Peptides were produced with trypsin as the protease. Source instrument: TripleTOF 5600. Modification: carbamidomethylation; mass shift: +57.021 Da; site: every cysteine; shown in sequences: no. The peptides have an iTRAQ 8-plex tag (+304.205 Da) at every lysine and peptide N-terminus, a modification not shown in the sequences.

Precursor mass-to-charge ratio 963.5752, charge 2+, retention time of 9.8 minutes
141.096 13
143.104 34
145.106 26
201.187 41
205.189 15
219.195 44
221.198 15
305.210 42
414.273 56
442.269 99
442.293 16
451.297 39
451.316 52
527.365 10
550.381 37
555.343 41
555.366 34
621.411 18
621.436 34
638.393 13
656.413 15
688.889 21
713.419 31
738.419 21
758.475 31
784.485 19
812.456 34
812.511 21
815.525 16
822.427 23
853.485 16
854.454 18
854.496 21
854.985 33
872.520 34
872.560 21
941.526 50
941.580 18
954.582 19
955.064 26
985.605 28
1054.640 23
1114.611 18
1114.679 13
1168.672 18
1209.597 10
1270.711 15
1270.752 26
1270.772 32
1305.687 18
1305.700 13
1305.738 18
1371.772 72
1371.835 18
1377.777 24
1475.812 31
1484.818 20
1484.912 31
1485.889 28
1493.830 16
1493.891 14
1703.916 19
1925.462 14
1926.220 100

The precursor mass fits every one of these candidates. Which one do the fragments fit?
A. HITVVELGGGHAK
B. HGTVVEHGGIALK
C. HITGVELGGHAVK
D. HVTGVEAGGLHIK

Answer: C

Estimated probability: 0.99
Annotated peaks: 451.316 y1, 550.381 y2, 621.436 y3, 758.475 y4, 872.520 y6, 985.605 y7, 1270.752 y10, 1371.772 y11, 442.269 b1, 555.366 b2, 656.413 b3, 713.419 b4, 941.526 b6, 1054.640 b7, 1168.672 b9, 1305.738 b10, 688.889 b11++, 1475.812 b12, 738.419 b12++, 638.393 b3-H2O, 414.273 a1, 527.365 a2, 954.582 p-H2O++, 955.064 p-NH3++, 305.210 intact tag